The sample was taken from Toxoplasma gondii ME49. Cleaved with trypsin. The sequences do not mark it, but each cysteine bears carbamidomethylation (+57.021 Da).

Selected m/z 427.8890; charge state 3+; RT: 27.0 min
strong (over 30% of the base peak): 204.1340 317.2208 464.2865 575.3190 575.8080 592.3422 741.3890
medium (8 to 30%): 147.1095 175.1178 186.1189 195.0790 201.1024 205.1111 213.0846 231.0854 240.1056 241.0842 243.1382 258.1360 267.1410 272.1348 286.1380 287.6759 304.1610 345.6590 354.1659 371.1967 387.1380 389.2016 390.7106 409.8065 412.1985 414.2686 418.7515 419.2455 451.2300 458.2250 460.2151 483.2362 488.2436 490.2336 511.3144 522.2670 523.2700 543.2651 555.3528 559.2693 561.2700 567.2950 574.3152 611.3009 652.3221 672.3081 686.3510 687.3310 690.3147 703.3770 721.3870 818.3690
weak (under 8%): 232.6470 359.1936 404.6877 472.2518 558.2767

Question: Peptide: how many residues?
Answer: 11 residues in total.

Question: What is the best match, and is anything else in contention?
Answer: MKETAEQFLGK (prob. 0.99)

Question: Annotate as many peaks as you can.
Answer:
| m/z | ion |
|---|---|
| 204.1340 | y2 +GK |
| 317.2208 | y3 +L |
| 464.2865 | y4 +F |
| 232.6470 | y4²⁺ |
| 592.3422 | y5 +Q |
| 721.3870 | y6 +E |
| 575.8080 | y10²⁺ |
| 490.2336 | b4 |
| 561.2700 | b5 +A |
| 690.3147 | b6 +E |
| 345.6590 | b6²⁺ |
| 818.3690 | b7 +Q |
| 575.3190 | y5-NH3 |
| 703.3770 | y6-H2O |
| 567.2950 | y10-NH3²⁺ |
| 272.1348 | b5-H2O²⁺ |
| 672.3081 | b6-H2O |
| 559.2693 | b10-H2O²⁺ |
| 359.1936 | internal KET |

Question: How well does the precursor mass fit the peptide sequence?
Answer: Error in ppm: +1.3 (calculated m/z 427.8884).

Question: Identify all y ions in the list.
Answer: y2, y3, y4, y5, y6 and y10.

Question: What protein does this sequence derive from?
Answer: Chaperonin protein BiP (TGME49_311720, A0A125YJG5), residues 162 to 172.

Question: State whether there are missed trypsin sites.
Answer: 1 left uncut: after K2.